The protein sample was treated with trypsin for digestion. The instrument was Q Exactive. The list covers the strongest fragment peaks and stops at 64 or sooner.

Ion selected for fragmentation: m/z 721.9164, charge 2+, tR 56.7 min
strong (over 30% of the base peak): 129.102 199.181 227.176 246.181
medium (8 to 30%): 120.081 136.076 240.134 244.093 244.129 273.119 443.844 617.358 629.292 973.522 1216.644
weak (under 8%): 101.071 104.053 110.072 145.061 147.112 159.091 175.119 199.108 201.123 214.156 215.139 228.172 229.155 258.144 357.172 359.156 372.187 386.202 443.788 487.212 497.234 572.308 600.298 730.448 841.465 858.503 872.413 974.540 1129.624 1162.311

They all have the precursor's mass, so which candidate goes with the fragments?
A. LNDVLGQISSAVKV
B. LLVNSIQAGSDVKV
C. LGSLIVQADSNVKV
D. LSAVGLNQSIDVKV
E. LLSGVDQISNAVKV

Pick E, LLSGVDQISNAVKV. Matched b and y ions stand at 1 for A, 3 for B, 2 for C, 2 for D and 8 for E.

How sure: 0.99
Fragment matches:
* 246.181 = y2 +KV
* 617.358 = y6
* 730.448 = y7 +I
* 858.503 = y8 +Q
* 973.522 = y9 +D
* 1129.624 = y11 +GV
* 1216.644 = y12 +S
* 227.176 = b2 +LL
* 228.172 = y2-18
* 229.155 = y2-17
* 841.465 = y8-17
* 199.181 = a2
* 145.061 = internal SG
* 201.123 = internal LS
* 240.134 = internal LSG-18
* 244.093 = internal DQ
* 244.129 = internal SGV
* 258.144 = internal LSG
* 273.119 = internal SNA
* 359.156 = internal SGVD
* 372.187 = internal SNAV
* 386.202 = internal ISNA
* 101.071 = imm Q